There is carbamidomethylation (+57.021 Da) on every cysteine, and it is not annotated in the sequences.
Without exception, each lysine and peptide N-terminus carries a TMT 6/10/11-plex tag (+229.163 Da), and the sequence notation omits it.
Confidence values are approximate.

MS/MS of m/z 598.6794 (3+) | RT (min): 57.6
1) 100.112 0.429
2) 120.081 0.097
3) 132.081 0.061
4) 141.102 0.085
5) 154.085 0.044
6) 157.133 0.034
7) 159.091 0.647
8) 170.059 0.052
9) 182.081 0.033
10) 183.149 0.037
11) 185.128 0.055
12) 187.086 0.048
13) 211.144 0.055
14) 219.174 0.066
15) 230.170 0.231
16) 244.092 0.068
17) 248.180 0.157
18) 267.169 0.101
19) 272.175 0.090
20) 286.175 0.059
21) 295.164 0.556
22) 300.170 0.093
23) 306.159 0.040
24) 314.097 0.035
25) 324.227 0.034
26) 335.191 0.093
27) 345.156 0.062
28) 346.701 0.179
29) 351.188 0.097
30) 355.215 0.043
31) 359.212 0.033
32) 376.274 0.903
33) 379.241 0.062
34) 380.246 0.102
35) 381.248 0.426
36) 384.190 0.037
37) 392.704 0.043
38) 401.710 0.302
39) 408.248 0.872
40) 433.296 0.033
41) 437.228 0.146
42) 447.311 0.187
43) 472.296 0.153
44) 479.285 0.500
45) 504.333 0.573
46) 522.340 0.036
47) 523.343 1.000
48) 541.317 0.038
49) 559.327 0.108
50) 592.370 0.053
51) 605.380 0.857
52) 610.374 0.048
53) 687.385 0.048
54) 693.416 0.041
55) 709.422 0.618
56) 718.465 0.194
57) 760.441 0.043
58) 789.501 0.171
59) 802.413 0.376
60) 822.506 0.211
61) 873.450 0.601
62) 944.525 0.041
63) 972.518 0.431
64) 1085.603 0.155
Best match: ELSQDAVLWFK (confidence 0.99)
Elemental formula: C79[13C]8H134N16[15N]2O22
Theoretical neutral mass: 1793.0129 Da
Precursor error: +1.9 ppm
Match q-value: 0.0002
Protein's organism: Oceanidesulfovibrio marinus
Observed mass: 1793.016 Da
Order not shown by the fragments: none
Annotated peaks:
mz,ion
523.34,y2
376.27,y1
159.09,imm. W
709.42,y3
873.45,b6
972.52,b7
802.41,b5
230.17,tag ion
822.51,y4
346.70,y3-NH3^2+
1085.60,b8
472.30,b2
559.33,b3
120.08,imm. F
300.17,int. LW
272.18,int. LW-CO
244.09,int. QD
687.39,b4
355.22,y3^2+
944.53,a7
541.32,b3-H2O
359.21,b1

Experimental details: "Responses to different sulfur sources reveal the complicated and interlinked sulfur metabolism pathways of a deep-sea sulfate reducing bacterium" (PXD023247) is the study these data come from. The sample material stems from Oceanidesulfovibrio marinus. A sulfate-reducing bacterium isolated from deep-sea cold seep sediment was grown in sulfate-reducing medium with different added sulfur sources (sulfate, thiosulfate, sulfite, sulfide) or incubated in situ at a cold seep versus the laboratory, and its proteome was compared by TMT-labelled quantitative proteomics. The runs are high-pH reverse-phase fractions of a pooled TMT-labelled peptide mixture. Sample details: run type: fraction series; strain: CS1; material: cells. Peptides were generated by digestion with trypsin. Precursors were fragmented using HCD; instrument: Q Exactive Plus.